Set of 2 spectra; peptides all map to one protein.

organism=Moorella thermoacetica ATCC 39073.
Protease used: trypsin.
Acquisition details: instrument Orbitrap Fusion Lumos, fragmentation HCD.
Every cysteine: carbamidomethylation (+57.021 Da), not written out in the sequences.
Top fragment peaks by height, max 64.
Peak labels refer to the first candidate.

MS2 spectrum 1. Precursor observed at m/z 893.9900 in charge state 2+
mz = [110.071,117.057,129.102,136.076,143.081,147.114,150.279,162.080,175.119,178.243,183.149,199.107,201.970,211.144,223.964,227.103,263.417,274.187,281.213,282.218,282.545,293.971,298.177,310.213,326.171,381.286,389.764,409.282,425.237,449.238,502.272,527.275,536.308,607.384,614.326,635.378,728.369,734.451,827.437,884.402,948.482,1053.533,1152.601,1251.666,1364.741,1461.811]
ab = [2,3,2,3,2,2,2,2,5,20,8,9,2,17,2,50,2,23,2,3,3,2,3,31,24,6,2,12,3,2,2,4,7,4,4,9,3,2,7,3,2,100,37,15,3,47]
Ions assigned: {"y1": 175.119, "int PL-CO": 183.149, "a2": 199.107, "int PL": 211.144, "b2": 227.103, "y2": 274.187, "a3": 298.177, "int VPL": 310.213, "b3": 326.171, "int VPLV": 409.282, "int VVPE": 425.237, "y9²⁺": 527.275, "b5": 536.308, "a6": 607.384, "y5": 614.326, "b6": 635.378, "y6": 728.369, "b7": 734.451, "y7": 827.437, "y9": 1053.533, "y10": 1152.601, "y11": 1251.666, "y13": 1461.811}
Best match: PEVPLVVPEVNPQDVR
Certainty: high, 99%

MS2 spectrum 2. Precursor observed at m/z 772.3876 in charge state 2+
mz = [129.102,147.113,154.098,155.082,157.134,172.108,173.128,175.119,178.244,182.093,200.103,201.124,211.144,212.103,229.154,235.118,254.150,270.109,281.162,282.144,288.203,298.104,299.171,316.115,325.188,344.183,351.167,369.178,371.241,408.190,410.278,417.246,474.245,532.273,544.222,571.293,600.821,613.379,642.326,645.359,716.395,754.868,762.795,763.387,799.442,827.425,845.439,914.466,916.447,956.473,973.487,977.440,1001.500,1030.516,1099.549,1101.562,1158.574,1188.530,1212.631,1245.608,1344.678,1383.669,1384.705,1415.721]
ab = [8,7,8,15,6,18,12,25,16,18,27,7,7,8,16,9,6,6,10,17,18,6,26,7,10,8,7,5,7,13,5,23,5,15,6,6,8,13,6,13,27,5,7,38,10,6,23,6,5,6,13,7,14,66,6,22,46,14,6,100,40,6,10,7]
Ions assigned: {"a2": 172.108, "y1": 175.119, "b2-H2O": 182.093, "b2": 200.103, "b3-H2O": 281.162, "b3-NH3": 282.144, "y2": 288.203, "b3": 299.171, "b4-NH3": 369.178, "y3": 417.246, "y4": 532.273, "y5": 645.359, "y6": 716.395, "precursor-H2O²⁺": 763.387, "y7-H2O": 827.425, "y7": 845.439, "y8-NH3": 956.473, "y8": 973.487, "y9": 1030.516, "y10": 1101.562, "y11": 1158.574, "y12": 1245.608, "y13": 1344.678, "y14": 1415.721}
Best match: QAVSGAGQEAIDELR
Certainty: high, 99%

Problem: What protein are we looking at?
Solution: Aspartate-semialdehyde dehydrogenase (asd, Q2RJK9).

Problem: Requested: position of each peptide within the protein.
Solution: PEVPLVVPEVNPQDVR (101-116), QAVSGAGQEAIDELR (154-168).

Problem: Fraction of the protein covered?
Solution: 9% of the sequence (31 out of 335 residues).